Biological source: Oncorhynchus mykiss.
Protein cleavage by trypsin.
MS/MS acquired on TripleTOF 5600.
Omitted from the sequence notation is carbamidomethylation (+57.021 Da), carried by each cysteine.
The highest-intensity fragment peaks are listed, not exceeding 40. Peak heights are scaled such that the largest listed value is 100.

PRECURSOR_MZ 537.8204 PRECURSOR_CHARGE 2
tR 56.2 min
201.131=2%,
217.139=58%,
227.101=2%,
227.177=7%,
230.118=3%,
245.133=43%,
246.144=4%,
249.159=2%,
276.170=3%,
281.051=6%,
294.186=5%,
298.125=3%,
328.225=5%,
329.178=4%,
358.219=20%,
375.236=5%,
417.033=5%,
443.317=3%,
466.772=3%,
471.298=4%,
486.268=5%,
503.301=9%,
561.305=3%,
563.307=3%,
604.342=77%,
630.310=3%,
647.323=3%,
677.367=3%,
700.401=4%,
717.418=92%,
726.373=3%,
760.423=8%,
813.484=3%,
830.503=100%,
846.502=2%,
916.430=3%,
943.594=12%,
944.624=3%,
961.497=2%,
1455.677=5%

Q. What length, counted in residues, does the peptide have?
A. A total of 9 residues.

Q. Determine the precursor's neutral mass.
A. 1073.626 Da, the result of (m/z minus 1.00728) times 2.

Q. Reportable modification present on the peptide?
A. Negative.

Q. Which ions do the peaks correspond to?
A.
217.139 → a2
227.177 → LL internal
245.133 → b2
276.170 → y2
328.225 → LIT internal
358.219 → b3
375.236 → y3
471.298 → b4
486.268 → y4-NH3
503.301 → y4
604.342 → y5
700.401 → b6
717.418 → y6
813.484 → y7-NH3
830.503 → y7
943.594 → y8

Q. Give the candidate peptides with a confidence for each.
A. MLLITQVTR
Certainty: very strong
Competing matches: none

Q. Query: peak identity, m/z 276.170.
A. m/z 276.170 is labelled y2, which refers to the last 2 residues (TR), charge 1+.

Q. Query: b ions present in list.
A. b2, b3, b4 and b6.

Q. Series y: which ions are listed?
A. y2, y3, y4, y5, y6, y7 and y8.